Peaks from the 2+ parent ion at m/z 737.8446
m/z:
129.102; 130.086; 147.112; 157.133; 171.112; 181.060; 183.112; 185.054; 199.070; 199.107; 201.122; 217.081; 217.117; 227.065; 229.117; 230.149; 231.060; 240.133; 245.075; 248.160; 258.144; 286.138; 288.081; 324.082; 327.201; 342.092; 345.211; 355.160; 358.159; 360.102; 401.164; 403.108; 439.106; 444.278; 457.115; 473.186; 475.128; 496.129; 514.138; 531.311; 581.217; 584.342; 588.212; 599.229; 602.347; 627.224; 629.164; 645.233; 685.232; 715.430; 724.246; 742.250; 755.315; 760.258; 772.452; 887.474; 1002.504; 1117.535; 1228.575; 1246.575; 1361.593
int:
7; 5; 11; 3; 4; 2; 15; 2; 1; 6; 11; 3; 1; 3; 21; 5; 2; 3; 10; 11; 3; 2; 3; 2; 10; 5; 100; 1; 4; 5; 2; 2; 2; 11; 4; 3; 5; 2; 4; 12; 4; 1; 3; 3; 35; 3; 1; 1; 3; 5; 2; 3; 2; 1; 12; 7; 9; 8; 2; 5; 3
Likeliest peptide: LDEDDDGIASVPTK (confidence 99%)
Formula: C61H99N15O27
Precursor mass error: -6.0 ppm
Intensity explained: 87%
From protein: Polymerase delta-interacting protein 3 (POLDIP3, Q9BY77)
Organism: Homo sapiens
Residues whose order the peaks leave open: none
Fragment ions: 345.211 (y3) | 602.347 (y6) | 229.117 (b2) | 772.452 (y8) | 531.311 (y5) | 201.122 (a2) | 248.160 (y2) | 444.278 (y4) | 147.112 (y1) | 245.075 (internal DE) | 327.201 (y3-H2O) | 1002.504 (y10) | 1117.535 (y11) | 129.102 (y1-H2O) | 887.474 (y9) | 199.107 (internal PT) | 130.086 (y1-NH3) | 360.102 (internal DED) | 715.430 (y7) | 230.149 (y2-H2O) | 1246.575 (y12) | 475.128 (internal DEDD) | 342.092 (internal DED-H2O) | 171.112 (internal GI) | 358.159 (b3) | 473.186 (b4) | 258.144 (internal ASV) | 742.250 (b7-H2O) | 227.065 (internal DE-H2O) | 240.133 (internal ASV-H2O) | 288.081 (internal DDG) | 685.232 (b6-H2O) | 1361.593 (y13) | 217.081 (internal DE-CO) | 588.212 (b5) | 231.060 (internal DD) | 401.164 (internal DDGI) | 286.138 (internal DGI) | 403.108 (internal DDDG) | 584.342 (y6-H2O) | 760.258 (b7)

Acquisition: Origin (species): Homo sapiens. The spectra were recorded with HCD fragmentation.